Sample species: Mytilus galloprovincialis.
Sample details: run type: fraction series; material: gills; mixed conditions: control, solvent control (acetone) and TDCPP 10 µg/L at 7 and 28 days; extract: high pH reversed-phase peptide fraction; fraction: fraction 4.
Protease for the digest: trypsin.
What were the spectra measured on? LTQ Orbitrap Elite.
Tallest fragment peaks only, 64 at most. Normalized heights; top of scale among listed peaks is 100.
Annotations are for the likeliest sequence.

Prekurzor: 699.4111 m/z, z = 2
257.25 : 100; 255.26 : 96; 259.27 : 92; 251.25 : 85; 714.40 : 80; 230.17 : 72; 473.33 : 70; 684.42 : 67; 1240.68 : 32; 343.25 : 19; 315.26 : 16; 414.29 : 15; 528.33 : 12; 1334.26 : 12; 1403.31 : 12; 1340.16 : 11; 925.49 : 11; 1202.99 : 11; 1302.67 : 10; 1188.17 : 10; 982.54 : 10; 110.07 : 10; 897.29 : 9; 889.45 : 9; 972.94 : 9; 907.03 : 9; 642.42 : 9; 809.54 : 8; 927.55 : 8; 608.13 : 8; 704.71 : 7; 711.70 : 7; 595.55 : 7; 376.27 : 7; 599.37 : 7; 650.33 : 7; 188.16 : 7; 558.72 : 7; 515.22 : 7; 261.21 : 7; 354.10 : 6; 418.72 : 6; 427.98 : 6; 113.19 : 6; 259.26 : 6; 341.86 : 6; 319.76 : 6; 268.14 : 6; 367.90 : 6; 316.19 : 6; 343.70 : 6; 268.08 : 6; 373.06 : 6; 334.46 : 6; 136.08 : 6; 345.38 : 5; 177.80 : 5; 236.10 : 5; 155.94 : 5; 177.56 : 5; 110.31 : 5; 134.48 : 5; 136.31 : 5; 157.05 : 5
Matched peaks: 714.40: b5; 230.17: tag ion; 473.33: y2; 684.42: y4; 343.25: b1; 315.26: a1; 414.29: b2; 528.33: b3; 925.49: b7; 376.27: y1; 599.37: b4
Peptide: (tmt)-LANADPNPK(tmt) (0.99)
PTMs: a TMT 6/10/11-plex tag on the N-terminus and a TMT 6/10/11-plex tag on K9; Formula: C56[13C]8H106N14[15N]2O18; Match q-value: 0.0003; Observed mass: 1396.808 Da; Order not fixed by the main ion series: P6-N7